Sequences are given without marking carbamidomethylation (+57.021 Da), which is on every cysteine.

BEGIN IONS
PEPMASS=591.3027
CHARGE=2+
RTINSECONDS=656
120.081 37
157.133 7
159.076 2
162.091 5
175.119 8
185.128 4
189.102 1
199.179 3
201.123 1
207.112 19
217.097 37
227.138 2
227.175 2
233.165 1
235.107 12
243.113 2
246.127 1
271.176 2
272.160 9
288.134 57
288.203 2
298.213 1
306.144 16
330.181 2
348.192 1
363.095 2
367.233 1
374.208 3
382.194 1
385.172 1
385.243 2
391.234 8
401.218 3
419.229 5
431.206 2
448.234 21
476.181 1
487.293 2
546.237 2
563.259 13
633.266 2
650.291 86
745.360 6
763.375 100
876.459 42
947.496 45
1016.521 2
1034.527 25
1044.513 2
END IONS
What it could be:
* FSALLSDCIR	almost certain
Formula: C51H84N14O16S
Error: -0.2 ppm
Share of listed intensity explained: 96%
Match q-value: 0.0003
Measured neutral mass: 1180.591 Da
Peak annotations: 175.12: y1 | 288.20: y2 | 448.23: y3 | 563.26: y4 | 650.29: y5 | 763.38: y6 | 382.19: y6(2+) | 876.46: y7 | 947.50: y8 | 1034.53: y9 | 235.11: b2 | 306.14: b3 | 419.23: b4 | 271.18: y2-NH3 | 431.21: y3-NH3 | 546.24: y4-NH3 | 633.27: y5-NH3 | 745.36: y6-H2O | 1016.52: y9-H2O | 217.10: b2-H2O | 288.13: b3-H2O | 401.22: b4-H2O | 207.11: a2 | 391.23: a4 | 157.13: int. AL-CO | 159.08: int. SA | 185.13: int. AL | 199.18: int. LL-CO | 201.12: int. LS | 227.18: int. LL | 272.16: int. SAL | 298.21: int. ALL | 363.10: int. SDC | 385.24: int. SALL | 476.18: int. LSDC | 120.08: imm F

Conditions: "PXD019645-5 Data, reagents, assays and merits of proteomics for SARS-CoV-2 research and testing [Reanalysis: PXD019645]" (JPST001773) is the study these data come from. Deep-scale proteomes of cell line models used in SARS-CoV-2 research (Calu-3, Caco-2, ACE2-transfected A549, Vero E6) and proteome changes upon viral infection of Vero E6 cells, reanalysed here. The enzyme used for digestion was trypsin. MS used: Orbitrap Fusion Lumos.